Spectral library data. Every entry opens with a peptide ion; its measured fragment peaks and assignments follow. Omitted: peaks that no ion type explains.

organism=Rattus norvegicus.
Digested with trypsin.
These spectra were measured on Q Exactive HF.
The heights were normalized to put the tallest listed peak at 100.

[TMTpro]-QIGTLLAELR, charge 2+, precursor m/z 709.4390
158.0924 = 2 (y1-NH3)
175.1189 = 10 (y1)
271.1764 = 2 (y2-NH3)
288.2030 = 16 (y2)
305.2143 = 3 (intact tag)
405.2779 = 2 (a1)
433.2729 = 10 (b1)
488.2825 = 1 (y4)
518.3623 = 1 (a2)
546.3573 = 3 (b2)
601.3672 = 2 (y5)
603.3790 = 2 (b3)
686.4191 = 3 (b4-H2O)
700.4325 = 2 (precursor-H2O++)
700.9261 = 2 (precursor-NH3++)
704.4266 = 6 (b4)
714.4508 = 2 (y6)
789.5161 = 1 (a5)
799.4998 = 1 (b5-H2O)
815.4988 = 2 (y7)
817.5101 = 9 (b5)
872.5196 = 9 (y8)
930.5941 = 7 (b6)
985.6044 = 11 (y9)
1001.6315 = 4 (b7)
1130.6744 = 6 (b8)
1417.8702 = 100 (precursor)
Certainty: almost certain, 99%

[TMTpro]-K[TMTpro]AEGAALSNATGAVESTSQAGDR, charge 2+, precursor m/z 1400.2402
175.1188 = 83 (y1)
633.2945 = 20 (y6)
737.5160 = 100 (b1)
808.5528 = 36 (b2)
821.3738 = 72 (y8)
937.5952 = 66 (b3)
950.4166 = 34 (y9)
994.6161 = 20 (b4)
1049.4850 = 24 (y10)
1065.6538 = 48 (b5)
1136.6913 = 50 (b6)
1177.5435 = 45 (y12)
1249.7759 = 51 (b7)
1278.5920 = 34 (y13)
1349.6288 = 31 (y14)
1450.8496 = 29 (b9)
1463.6716 = 26 (y15)
1550.7030 = 58 (y16)
1663.7863 = 30 (y17)
1734.8243 = 30 (y18)
1750.9929 = 28 (b13)
1862.8824 = 50 (y20)
2062.9622 = 37 (y22)
Certainty: almost certain, 99%